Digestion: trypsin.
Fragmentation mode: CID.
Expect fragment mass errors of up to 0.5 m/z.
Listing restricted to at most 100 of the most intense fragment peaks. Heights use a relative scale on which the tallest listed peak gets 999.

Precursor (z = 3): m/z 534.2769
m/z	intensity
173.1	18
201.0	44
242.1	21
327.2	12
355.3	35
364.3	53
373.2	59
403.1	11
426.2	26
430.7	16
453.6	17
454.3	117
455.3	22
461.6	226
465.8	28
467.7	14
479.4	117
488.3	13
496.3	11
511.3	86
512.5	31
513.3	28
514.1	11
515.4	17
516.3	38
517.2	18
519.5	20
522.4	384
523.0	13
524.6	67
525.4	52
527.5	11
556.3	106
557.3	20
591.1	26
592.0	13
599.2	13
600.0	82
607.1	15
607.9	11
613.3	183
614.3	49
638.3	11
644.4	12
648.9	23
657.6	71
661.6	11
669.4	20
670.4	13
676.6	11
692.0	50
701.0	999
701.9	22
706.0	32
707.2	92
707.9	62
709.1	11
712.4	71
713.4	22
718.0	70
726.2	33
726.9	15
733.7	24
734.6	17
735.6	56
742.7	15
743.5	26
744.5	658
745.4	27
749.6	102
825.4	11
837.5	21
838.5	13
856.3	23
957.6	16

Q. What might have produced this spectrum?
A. ISSDQLPDEKELAR
Posterior probability: 99%

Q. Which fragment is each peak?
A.
201.0 b2
373.2 y6++
461.6 y12-H2O+++
479.4 y8++
600.0 y10++
613.3 b11-NH3++ or b11-H2O++
657.6 y11++
701.0 y12++
744.5 y13++
856.3 b8

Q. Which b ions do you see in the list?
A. b2 and b8.

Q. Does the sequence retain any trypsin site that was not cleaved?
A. 1 missed: after K10.